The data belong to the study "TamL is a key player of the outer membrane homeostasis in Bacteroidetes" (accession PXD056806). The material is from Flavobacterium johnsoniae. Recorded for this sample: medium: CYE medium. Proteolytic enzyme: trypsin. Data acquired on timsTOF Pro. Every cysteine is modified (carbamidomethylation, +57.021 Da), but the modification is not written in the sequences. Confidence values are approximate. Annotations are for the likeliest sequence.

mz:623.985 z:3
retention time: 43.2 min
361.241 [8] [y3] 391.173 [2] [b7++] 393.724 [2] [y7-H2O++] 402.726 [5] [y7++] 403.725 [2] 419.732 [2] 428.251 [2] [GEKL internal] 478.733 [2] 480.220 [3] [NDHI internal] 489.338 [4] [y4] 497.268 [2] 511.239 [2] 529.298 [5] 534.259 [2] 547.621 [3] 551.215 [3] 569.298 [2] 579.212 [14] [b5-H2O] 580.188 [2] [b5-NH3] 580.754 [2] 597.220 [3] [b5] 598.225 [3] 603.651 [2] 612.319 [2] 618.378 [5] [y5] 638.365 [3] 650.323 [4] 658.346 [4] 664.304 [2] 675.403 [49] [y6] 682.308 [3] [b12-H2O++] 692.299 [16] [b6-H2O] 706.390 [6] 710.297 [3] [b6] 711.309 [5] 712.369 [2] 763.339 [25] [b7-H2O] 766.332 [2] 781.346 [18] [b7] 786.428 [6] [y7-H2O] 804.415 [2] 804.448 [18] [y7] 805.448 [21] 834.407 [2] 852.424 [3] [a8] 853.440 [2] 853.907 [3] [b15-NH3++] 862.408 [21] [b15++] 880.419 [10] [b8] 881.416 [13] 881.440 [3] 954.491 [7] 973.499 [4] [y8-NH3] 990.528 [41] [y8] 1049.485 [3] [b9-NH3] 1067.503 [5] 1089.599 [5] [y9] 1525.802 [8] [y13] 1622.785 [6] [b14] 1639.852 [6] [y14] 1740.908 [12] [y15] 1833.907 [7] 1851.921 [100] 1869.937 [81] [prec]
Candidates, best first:
  ETNDHIAVWEGEKLTK, probability 0.99
Molecular formula: C82H128N22O28
Theoretical neutral mass: 1868.9268 Da
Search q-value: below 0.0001
Precursor neutral mass: 1868.933 Da
Order not fixed by the main ion series: D4-H5